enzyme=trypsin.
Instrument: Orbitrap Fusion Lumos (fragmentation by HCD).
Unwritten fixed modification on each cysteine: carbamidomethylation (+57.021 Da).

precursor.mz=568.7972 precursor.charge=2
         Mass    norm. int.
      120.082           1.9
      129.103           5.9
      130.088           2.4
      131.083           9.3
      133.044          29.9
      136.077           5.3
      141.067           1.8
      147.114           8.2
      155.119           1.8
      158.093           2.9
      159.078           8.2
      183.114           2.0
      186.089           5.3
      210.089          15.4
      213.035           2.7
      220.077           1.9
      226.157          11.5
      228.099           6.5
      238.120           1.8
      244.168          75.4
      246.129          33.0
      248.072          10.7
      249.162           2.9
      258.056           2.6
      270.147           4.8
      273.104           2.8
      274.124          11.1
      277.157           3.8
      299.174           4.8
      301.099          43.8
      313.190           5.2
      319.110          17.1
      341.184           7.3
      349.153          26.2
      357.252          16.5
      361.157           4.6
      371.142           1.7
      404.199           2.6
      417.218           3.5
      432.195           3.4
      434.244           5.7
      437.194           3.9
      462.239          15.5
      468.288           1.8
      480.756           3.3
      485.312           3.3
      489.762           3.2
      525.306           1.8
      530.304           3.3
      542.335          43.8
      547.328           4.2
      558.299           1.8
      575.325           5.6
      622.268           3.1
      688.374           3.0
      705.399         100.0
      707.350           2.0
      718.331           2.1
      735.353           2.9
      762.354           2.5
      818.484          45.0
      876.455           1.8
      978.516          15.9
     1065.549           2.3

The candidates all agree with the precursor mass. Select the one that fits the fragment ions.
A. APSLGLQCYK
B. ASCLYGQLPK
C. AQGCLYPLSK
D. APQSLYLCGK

Answer B: ASCLYGQLPK. Matched b and y fragment ions: 2 for A, 13 for B, 2 for C and 2 for D.

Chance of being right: 0.99
Fragment annotation: 705.399 -> y6, 244.168 -> y2, 818.484 -> y7, 301.099 -> b3-18, 542.335 -> y5, 246.129 -> int. CL-28, 133.044 -> C(cam) immonium, 349.153 -> int. YGQ, 319.110 -> b3, 357.252 -> y3, 978.516 -> y8, 462.239 -> int. LYGQ, 226.157 -> y2-18, 274.124 -> int. CL, 248.072 -> int. SC, 131.083 -> a2, 159.078 -> b2, 147.114 -> y1, 129.103 -> y1-18, 136.077 -> Y immonium, 186.089 -> int. GQ, 299.174 -> int. GQL, 361.157 -> int. SCL, 277.157 -> int. LY, 432.195 -> b4, 485.312 -> y4, 489.762 -> y8^2, 688.374 -> y6-17, 249.162 -> int. LY-28, 158.093 -> int. GQ-28, 404.199 -> a4, 130.088 -> y1-17, 1065.549 -> y9, 220.077 -> int. SC-28, 525.306 -> y5-17, 468.288 -> y4-17, 141.067 -> b2-18